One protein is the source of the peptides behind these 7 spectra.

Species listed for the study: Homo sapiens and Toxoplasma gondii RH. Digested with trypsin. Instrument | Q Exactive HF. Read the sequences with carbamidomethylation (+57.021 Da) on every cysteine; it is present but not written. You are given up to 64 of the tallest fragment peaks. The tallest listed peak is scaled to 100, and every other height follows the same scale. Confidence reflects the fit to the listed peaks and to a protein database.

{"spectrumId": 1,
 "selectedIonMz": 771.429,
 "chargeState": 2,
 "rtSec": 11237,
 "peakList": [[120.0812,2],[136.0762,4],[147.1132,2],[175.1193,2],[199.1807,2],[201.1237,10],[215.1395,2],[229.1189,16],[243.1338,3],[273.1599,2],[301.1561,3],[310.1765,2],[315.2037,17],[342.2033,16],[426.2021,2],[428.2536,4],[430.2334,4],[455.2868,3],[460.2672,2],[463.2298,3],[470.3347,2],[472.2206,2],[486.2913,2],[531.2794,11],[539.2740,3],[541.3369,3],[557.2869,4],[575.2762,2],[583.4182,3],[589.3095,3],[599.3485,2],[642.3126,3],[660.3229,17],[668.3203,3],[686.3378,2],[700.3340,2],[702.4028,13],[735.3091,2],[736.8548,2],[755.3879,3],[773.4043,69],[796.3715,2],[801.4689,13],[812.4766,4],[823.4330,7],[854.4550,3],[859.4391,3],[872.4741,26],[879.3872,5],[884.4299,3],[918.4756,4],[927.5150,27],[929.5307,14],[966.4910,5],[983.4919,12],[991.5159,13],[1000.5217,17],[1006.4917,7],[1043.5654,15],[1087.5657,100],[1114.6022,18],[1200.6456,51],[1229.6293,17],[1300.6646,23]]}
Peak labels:
147.1132 y1
201.1237 a2
215.1395 int. IE-CO
229.1189 b2
243.1338 int. IE
315.2037 y3
342.2033 b3
428.2536 int. LSQV
430.2334 y4
455.2868 b4
531.2794 y5
642.3126 y6-H2O
660.3229 y6
755.3879 y7-H2O
773.4043 y7
872.4741 y8
1087.5657 y10
1200.6456 y11
Peptide call: DLLLSQVIETDPAK
Confidence: 99%

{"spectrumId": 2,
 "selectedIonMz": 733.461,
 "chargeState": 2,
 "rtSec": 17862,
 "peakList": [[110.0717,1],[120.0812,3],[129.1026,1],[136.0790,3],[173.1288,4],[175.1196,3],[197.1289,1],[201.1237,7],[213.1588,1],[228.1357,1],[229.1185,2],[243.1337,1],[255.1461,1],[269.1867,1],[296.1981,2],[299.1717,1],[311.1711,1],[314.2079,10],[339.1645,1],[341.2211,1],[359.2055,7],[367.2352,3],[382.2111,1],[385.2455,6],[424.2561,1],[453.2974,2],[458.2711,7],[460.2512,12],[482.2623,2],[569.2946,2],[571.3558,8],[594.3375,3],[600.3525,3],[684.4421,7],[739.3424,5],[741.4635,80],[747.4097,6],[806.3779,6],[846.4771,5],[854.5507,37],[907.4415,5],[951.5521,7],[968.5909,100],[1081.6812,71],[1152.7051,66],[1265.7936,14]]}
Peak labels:
173.1288 a2
175.1196 y1
201.1237 b2
213.1588 int. LV
228.1357 int. LN
255.1461 y2-NH3
296.1981 b3-H2O
299.1717 int. ALN
314.2079 b3
341.2211 int. LNL
359.2055 y3
367.2352 b4-H2O
385.2455 b4
458.2711 y4
571.3558 y5
684.4421 y6
741.4635 y7
854.5507 y8
968.5909 y9
1081.6812 y10
1152.7051 y11
1265.7936 y12
Peptide call: SLLALNLGILVSPR
Confidence: 99%

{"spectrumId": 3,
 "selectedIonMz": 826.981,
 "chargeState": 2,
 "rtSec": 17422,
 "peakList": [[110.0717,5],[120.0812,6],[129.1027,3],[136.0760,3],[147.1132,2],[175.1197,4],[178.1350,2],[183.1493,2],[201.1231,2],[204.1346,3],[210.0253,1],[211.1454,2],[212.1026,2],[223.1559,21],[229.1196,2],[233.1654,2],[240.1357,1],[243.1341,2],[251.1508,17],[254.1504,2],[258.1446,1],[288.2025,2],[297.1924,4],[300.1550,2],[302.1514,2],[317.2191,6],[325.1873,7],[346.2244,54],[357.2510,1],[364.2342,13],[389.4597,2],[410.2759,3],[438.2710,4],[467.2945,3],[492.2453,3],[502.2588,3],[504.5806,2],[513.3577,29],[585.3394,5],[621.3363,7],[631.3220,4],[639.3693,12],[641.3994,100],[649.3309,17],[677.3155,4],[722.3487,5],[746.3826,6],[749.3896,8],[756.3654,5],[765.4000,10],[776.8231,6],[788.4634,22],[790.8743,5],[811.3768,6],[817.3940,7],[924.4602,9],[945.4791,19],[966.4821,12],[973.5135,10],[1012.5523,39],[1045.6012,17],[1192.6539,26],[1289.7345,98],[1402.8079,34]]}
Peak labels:
110.0717 Imm-H
120.0812 Imm-F
129.1027 y1-H2O
147.1132 y1
183.1493 int. LP-CO
201.1231 int. SL
204.1346 y2
211.1454 int. LP
212.1026 int. PGG
223.1559 a2
240.1357 int. GSL-H2O
251.1508 b2
258.1446 int. GSL
302.1514 int. PFG
317.2191 y3
325.1873 int. PGGI
346.2244 b3-H2O
364.2342 b3
438.2710 int. PGGIL
641.3994 y7
649.3309 int. PFGSLF
788.4634 y8
1012.5523 b9
1045.6012 y11
1289.7345 y13
1402.8079 y14
Peptide call: HILPFGSLFPGGILGK
Confidence: 99%

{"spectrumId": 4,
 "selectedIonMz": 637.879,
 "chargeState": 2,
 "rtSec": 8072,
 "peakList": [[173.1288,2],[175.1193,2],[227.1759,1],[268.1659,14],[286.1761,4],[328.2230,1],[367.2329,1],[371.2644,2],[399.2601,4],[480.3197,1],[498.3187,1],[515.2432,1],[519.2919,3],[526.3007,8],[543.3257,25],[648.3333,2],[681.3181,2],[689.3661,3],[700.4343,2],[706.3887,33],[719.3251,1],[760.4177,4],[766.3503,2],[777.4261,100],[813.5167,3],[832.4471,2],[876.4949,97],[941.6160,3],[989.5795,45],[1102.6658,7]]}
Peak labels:
175.1193 y1
227.1759 int. LL
268.1659 b3-H2O
286.1761 b3
328.2230 int. TLL
371.2644 a4
399.2601 b4
480.3197 b5-H2O
526.3007 y5-NH3
543.3257 y5
689.3661 y6-NH3
706.3887 y6
777.4261 y7
876.4949 y8
989.5795 y9
1102.6658 y10
Peptide call: ATLLVAYPASIR
Confidence: 99%

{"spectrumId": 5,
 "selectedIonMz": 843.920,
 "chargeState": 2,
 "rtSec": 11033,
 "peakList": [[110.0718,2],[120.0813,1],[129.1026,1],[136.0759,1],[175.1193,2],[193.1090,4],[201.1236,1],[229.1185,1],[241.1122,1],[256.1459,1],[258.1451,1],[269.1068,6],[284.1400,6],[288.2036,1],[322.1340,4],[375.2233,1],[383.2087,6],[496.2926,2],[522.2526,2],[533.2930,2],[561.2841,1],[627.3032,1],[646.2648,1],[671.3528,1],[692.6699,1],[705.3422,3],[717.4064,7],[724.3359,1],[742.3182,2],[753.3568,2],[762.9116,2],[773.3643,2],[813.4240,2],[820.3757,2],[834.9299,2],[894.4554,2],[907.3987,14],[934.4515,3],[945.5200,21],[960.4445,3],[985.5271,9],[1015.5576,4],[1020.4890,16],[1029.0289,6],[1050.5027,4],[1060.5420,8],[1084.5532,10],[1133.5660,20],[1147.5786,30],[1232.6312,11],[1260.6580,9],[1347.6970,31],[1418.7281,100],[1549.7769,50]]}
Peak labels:
110.0718 Imm-H
175.1193 y1
201.1236 int. SL
229.1185 int. VE
241.1122 a2
269.1068 b2
288.2036 y2
322.1340 b3-H2O
522.2526 b5-H2O
717.4064 y6
742.3182 b7
945.5200 y8
1060.5420 y9
1147.5786 y10
1260.6580 y11
1347.6970 y12
1418.7281 y13
1549.7769 y14
Peptide call: HMASLSDVEAMNLLR
Confidence: 99%
Probably co-isolated: AVPWVILSDGDGTVEK/2 at m/z 843.44, with y3 375.2233, y5 533.2930, y7 705.3422, y9 907.3987, y10 1020.4890, y11 1133.5660, y12 1232.6312

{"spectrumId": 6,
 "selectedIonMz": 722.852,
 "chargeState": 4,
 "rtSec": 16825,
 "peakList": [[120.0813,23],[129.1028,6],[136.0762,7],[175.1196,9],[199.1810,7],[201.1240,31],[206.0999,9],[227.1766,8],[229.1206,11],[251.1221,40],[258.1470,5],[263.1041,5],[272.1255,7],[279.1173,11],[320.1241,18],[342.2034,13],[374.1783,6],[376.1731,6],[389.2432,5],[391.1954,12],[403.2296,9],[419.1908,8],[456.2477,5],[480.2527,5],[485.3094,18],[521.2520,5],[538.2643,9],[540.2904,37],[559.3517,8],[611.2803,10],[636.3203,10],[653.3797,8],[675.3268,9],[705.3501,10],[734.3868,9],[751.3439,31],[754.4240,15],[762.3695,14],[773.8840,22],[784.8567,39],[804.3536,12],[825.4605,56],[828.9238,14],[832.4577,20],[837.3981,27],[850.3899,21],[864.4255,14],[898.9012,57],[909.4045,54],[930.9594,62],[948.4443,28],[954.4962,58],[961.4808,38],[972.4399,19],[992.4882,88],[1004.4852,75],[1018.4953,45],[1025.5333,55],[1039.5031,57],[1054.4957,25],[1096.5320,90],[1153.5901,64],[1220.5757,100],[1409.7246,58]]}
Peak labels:
120.0813 Imm-F
175.1196 y1
201.1240 int. LD-CO
229.1206 int. LD
251.1221 a2
263.1041 int. FD
272.1255 int. DGV
279.1173 b2
320.1241 int. FDG
403.2296 y3
419.1908 int. FDGV
540.2904 y4
653.3797 y5
705.3501 y12^2
754.4240 y6
773.8840 y13^2
804.3536 b14^2
825.4605 y7
828.9238 y14-H2O^2
930.9594 y16^2
954.4962 y8
1004.4852 y17^2
1025.5333 y9
1096.5320 y19^2
1153.5901 y10
1409.7246 y12
Peptide call: MFFDGVLAFADQHQQQAEATLHLDR
Confidence: 99%

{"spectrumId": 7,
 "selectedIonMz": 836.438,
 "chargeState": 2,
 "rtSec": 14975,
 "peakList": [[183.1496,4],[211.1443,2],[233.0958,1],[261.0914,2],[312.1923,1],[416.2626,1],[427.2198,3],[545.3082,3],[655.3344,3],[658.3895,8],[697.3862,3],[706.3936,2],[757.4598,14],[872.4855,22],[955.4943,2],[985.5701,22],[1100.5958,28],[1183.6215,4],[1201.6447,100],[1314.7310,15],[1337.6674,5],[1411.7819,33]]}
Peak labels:
183.1496 int. PI-CO
211.1443 int. PI
233.0958 a2
261.0914 b2
312.1923 int. PIT
416.2626 y3
427.2198 int. PITD
545.3082 y4
655.3344 int. PITDLD
658.3895 y5
697.3862 y12-H2O^2
706.3936 y12^2
757.4598 y6
872.4855 y7
985.5701 y8
1100.5958 y9
1201.6447 y10
1314.7310 y11
1411.7819 y12
Peptide call: MEPITDLDVLEQLR
Confidence: 99%

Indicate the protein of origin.
Rhoptry neck protein RON3 (BN1205_064400, V4YW47, Toxoplasma gondii).